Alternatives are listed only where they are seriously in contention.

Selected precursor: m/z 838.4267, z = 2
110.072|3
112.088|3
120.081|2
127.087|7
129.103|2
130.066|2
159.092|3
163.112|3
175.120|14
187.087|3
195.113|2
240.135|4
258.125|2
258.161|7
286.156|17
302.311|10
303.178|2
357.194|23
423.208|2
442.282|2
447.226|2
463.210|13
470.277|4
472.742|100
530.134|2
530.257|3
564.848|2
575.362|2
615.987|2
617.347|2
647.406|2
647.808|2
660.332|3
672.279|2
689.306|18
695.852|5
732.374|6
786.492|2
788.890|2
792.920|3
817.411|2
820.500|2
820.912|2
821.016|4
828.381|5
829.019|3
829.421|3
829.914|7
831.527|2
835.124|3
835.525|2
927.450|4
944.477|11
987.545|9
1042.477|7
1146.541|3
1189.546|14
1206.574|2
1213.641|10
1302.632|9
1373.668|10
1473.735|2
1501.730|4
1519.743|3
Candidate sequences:
1. VWALFDVRPEC(+57.02)QR	very strong, 99%
Mods: carbamidomethylation on C11
Chemical formula: C75H114N22O20S
Mass error: +5.2 ppm
Bond coverage: 11 of 12
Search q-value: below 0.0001
Species: Bos taurus
Neutral mass: 1674.839 Da
Fragment ions: 175.12 y1, 303.18 y2, 463.21 y3, 689.31 y5, 423.21 y6++, 944.48 y7, 472.74 y7++, 530.26 y8++, 1206.57 y9, 660.33 y10++, 695.85 y11++, 788.89 y12++, 286.16 b2, 357.19 b3, 470.28 b4, 617.35 b5, 732.37 b6, 987.55 b8, 1213.64 b10, 1373.67 b11, 1501.73 b12, 672.28 y5-NH3, 828.38 y6-NH3, 927.45 y7-NH3, 1042.48 y8-NH3, 1189.55 y9-NH3, 1302.63 y10-NH3, 258.16 a2, 442.28 a4, 1473.74 a12, 829.42 p-H2O++, 829.91 p-NH3++, 258.13 int(WA), 447.23 int(ALFD), 112.09 R-NH3 immonium, 120.08 F immonium, 159.09 W immonium

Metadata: The sample is from Bos taurus. Experimental condition: material: in vitro matured oocytes (pool of 200). Cleaved with trypsin. The peptides were measured on Q Exactive.